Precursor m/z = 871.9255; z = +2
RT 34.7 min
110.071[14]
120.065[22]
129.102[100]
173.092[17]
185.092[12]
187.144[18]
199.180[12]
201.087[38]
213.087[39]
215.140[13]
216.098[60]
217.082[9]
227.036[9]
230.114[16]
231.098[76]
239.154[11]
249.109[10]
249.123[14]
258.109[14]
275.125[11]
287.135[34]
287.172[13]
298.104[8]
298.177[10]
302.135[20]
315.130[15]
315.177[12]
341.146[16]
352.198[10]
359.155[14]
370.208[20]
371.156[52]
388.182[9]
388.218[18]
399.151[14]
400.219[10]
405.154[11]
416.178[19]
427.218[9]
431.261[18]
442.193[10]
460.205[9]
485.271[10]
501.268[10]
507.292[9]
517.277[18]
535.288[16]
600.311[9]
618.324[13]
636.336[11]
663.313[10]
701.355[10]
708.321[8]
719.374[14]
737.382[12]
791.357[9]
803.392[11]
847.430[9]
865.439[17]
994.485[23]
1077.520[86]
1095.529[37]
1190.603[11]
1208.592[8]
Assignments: 1077.52 b10-H2O, 231.10 y2-H2O, 1095.53 b10, 287.14 int. TNA, 994.49 b9, 120.07 y1, 370.21 b4-H2O, 302.14 y3-H2O, 416.18 y4-H2O, 517.28 b5-H2O, 388.22 b4, 865.44 b8, 535.29 b5, 341.15 int. TQE-H2O, 315.13 int. NAE, 359.16 int. TQE, 719.37 b7-H2O, 287.17 b3, 618.32 b6-H2O, 737.38 b7, 636.34 b6, 803.39 b15-H2O²⁺, 1190.60 b11-H2O, 400.22 int. ITNA, 249.11 y2, 507.29 a5, 460.21 int. TTQE, 847.43 b8-H2O
Candidates:
#1 ASKTFTTQETITNAET	0.99
Elemental formula: C73H119N19O30
Calculated mass: 1741.8370 Da
Error: -0.3 ppm
Matched intensity: 47%
Protein's organism: Homo sapiens
Precursor neutral mass: 1741.836 Da

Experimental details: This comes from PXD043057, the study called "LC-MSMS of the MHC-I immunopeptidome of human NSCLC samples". The sample was prepared from Homo sapiens. The sample: material: lung tumor tissue; clinical group: non-small cell lung carcinoma; extract: MHC class I immunoprecipitation (W6/32), eluted peptides. Digestion protocol: none (no protease). The measurements were made on orbitrap.